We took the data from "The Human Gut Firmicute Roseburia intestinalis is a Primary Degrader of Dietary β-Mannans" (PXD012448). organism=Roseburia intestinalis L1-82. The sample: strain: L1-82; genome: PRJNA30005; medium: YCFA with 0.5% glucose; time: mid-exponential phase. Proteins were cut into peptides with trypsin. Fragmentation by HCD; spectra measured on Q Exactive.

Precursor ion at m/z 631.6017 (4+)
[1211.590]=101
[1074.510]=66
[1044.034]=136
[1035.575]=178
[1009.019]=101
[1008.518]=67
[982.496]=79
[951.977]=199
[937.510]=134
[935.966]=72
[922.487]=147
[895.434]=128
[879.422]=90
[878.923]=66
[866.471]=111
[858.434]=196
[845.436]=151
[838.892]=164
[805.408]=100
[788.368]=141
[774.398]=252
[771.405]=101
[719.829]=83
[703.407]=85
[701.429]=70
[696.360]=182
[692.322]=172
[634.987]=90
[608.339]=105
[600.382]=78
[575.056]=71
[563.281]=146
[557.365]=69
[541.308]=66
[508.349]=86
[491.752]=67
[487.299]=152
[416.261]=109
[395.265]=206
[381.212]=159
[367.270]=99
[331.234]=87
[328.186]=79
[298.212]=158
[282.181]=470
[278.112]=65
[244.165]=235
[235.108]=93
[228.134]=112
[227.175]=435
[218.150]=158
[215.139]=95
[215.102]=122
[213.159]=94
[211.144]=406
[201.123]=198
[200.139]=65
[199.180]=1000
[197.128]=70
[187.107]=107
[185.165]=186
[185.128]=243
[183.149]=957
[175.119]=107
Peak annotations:
y2 +AK 218.150
y3 +L 331.234
y8 774.398
y9 +A 845.436
y10 +H 982.496
y10++ 491.752
y15++ 788.368
y16++ +T 838.892
y17++ +L 895.434
y18++ +L 951.977
y18+++ 634.987
y19++ +I 1008.518
y20++ +A 1044.034
y20+++ 696.360
y22++++ +PI 575.056
b2 +LI 227.175
b5 +PIA 508.349
y2-H2O 200.139
y2-NH3 201.123
a2 199.180
int. PIA 282.181
int. IAI 298.212
int. IPIA 395.265
y19++ 13C 1009.019
Sequence: LIPIAILLTHGHFDHAGGAEELAK (0.99)
Mods: none
Calculated mass: 2522.3645 Da
Mass error: +5.2 ppm
Matched intensity: 45%
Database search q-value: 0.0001
Protein match: Hydroxyacylglutathione hydrolase GloC (gloC, C7G701)
Stretches of unproven order: P3-I4, H10-D14, G17-E21, A23-K24